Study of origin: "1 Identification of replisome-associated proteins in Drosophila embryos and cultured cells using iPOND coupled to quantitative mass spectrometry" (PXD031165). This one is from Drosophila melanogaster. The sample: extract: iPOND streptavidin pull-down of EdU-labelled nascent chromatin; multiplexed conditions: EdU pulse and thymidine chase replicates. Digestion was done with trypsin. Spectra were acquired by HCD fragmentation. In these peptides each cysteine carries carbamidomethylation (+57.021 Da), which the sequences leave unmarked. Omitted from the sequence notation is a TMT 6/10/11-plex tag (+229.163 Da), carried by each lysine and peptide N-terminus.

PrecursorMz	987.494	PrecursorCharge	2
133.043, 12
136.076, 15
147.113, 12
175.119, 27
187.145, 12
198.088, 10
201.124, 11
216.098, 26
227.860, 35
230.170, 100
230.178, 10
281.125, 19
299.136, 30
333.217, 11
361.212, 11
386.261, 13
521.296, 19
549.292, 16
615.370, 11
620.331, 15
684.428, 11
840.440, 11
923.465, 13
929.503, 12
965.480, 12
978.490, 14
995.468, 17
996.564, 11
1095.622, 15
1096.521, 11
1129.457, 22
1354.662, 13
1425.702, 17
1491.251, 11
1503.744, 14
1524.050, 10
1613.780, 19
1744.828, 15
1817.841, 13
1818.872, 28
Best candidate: MSTASSNSTLATPSFSR
Conf.: strong, 90%
Elemental formula: C79[13C]4H137N22[15N]O30S | Bond coverage: 6 of 16 | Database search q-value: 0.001 | Order not shown by the fragments: S2-T3, S5-S8, L10-S16
Fragment ions:
133.043, 12 "unknown"
136.076, 15 "unknown"
147.113, 12 "unknown"
175.119, 27 "y1"
187.145, 12 "unknown"
198.088, 10 "unknown"
201.124, 11 "unknown"
216.098, 26 "unknown"
227.860, 35 "unknown"
230.170, 100 "cleaved tag"
230.178, 10 "unknown"
281.125, 19 "unknown"
299.136, 30 "unknown"
333.217, 11 "a1"
361.212, 11 "b1"
386.261, 13 "unknown"
521.296, 19 "a3"
549.292, 16 "b3"
615.370, 11 "unknown"
620.331, 15 "b4"
684.428, 11 "unknown"
840.440, 11 "unknown"
923.465, 13 "unknown"
929.503, 12 "unknown"
965.480, 12 "unknown"
978.490, 14 "prec-H2O 2+"
995.468, 17 "b8"
996.564, 11 "unknown"
1095.622, 15 "unknown"
1096.521, 11 "b9"
1129.457, 22 "unknown"
1354.662, 13 "y13"
1425.702, 17 "y14"
1491.251, 11 "unknown"
1503.744, 14 "unknown"
1524.050, 10 "unknown"
1613.780, 19 "y16"
1744.828, 15 "unknown"
1817.841, 13 "unknown"
1818.872, 28 "unknown"